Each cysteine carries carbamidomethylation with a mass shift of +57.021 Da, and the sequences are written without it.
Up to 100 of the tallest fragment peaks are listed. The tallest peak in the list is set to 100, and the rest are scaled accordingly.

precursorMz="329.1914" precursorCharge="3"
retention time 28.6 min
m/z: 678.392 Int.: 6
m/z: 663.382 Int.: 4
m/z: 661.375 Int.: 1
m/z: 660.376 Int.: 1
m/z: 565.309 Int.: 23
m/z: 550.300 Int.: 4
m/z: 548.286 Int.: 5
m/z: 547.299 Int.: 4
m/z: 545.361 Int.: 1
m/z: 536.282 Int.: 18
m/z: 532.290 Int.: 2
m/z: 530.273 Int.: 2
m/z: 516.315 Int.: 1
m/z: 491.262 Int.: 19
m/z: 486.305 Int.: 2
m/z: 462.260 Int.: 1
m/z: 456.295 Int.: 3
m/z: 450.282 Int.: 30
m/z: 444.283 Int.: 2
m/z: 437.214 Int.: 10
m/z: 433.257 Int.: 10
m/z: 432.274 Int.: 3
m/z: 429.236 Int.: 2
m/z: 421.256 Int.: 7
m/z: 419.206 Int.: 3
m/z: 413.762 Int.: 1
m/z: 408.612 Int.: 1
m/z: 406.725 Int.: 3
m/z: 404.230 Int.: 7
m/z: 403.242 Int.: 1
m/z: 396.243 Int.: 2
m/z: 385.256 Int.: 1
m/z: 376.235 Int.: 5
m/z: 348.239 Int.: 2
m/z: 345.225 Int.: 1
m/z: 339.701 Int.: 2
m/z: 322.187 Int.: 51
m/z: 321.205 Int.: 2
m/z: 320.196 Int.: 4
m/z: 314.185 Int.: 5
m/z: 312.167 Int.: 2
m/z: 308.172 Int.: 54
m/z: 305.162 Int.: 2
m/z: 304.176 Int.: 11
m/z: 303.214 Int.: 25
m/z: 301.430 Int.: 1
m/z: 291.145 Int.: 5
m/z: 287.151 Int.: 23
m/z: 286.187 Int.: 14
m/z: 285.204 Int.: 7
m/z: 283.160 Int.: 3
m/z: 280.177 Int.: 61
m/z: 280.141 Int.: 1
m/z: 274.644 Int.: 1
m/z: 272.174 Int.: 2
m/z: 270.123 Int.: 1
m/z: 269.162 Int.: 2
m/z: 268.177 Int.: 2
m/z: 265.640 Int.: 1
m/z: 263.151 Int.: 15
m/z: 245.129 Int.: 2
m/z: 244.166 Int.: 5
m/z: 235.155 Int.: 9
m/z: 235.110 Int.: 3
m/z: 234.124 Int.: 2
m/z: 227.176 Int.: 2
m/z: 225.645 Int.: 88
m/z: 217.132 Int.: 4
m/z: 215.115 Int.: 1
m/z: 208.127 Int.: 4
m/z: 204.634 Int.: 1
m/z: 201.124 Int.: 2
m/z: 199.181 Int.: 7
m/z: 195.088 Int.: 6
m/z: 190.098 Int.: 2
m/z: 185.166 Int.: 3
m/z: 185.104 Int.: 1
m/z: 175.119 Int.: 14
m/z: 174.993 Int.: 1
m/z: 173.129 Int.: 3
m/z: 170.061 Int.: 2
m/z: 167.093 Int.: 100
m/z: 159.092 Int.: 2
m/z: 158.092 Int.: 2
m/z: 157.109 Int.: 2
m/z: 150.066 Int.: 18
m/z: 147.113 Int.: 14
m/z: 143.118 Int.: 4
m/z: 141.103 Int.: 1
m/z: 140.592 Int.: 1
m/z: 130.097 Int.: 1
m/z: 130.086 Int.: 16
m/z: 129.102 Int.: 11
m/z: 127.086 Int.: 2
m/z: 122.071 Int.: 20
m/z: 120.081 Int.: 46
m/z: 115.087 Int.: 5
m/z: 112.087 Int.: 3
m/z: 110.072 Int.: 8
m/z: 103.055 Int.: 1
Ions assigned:
| m/z | ion |
|---|---|
| 110.07 | Imm-H |
| 112.09 | Imm-R-17 |
| 120.08 | Imm-F |
| 129.10 | y1-18 |
| 130.09 | y1-17 |
| 147.11 | y1 |
| 167.09 | a2 |
| 195.09 | b2 |
| 199.18 | internal LL-28 |
| 217.13 | y3-17^2 |
| 225.65 | y3^2 |
| 227.18 | internal LL |
| 274.64 | y4-17^2 |
| 280.18 | a3 |
| 283.16 | y4^2 |
| 285.20 | y2-18 |
| 286.19 | y2-17 |
| 303.21 | y2 |
| 304.18 | internal FR |
| 308.17 | b3 |
| 339.70 | y5^2 |
| 396.24 | y6^2 |
| 403.24 | b4-18 |
| 419.21 | internal DFR |
| 421.26 | b4 |
| 432.27 | y3-18 |
| 433.26 | y3-17 |
| 450.28 | y3 |
| 532.29 | internal LDFR |
| 536.28 | b5 |
| 547.30 | y4-18 |
| 548.29 | y4-17 |
| 565.31 | y4 |
| 678.39 | y5 |
First choice: GHLLDFRK [0.99]
Modifications: none
Calculated mass: 984.5505 Da
Precursor error: +1.9 ppm
Share of listed intensity explained: 66%
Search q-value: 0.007
Taxon: Equus caballus
Precursor neutral mass: 984.552 Da
Residues whose order the peaks leave open: G1-H2

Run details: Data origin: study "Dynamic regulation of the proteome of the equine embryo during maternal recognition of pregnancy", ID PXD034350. The analysed material came from Equus caballus. Embryo samples concentrated on 10K Amicon filters, short SDS-PAGE, in-gel reduction, alkylation, LysC and trypsin digestion; nano-LC on a 50 cm C18 EasySpray column coupled to a Q Exactive HF-X, data-dependent acquisition, MaxQuant analysis. Conditions of this sample: material: embryo (conceptus). Protease: trypsin. Tandem mass spectra were obtained by HCD.